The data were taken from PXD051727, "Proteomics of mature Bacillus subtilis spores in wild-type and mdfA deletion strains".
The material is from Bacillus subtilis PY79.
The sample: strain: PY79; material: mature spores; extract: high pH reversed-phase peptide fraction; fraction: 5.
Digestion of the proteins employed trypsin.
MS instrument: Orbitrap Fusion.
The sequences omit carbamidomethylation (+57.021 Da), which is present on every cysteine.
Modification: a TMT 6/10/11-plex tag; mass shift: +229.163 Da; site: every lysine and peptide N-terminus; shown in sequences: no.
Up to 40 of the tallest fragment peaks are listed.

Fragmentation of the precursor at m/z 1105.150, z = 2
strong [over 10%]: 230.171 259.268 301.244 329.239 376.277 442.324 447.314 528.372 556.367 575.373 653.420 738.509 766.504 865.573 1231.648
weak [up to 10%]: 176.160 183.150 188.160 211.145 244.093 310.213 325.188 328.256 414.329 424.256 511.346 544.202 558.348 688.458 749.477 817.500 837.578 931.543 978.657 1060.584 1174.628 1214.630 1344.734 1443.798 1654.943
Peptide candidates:
- VLNPIVIGNENEIQAK [secure]
Formula: C93[13C]8H171N23[15N]2O29
Calculated mass: 2208.2884 Da
Matched intensity: 81%
Cleavages seen: 15 of 15
From protein: Phosphate acetyltransferase (pta, P39646)
Taxon: Bacillus subtilis
Observed mass: 2208.285 Da
Stretches of unproven order: none
Fragment matches: y1 +K (376.277), y2 +A (447.314), y3 +Q (575.373), y4 +I (688.458), y5 +E (817.500), y6 +N (931.543), y7 +E (1060.584), y8 +N (1174.628), y9 +G (1231.648), y10 +I (1344.734), y11 +V (1443.798), b1 +V (329.239), b2 +L (442.324), b3 +N (556.367), b4 +P (653.420), b5 +I (766.504), b6 +V (865.573), b7 +I (978.657), y3-NH3 (558.348), y9-NH3 (1214.630), b5-NH3 (749.477), a1 (301.244), a2 (414.329), a3 (528.372), a5 (738.509), a6 (837.578), internal PI-CO (183.150), internal PI (211.145), internal NE (244.093), internal PIV (310.213), internal LNP (325.188), internal NPIV (424.256), tag ion (230.171)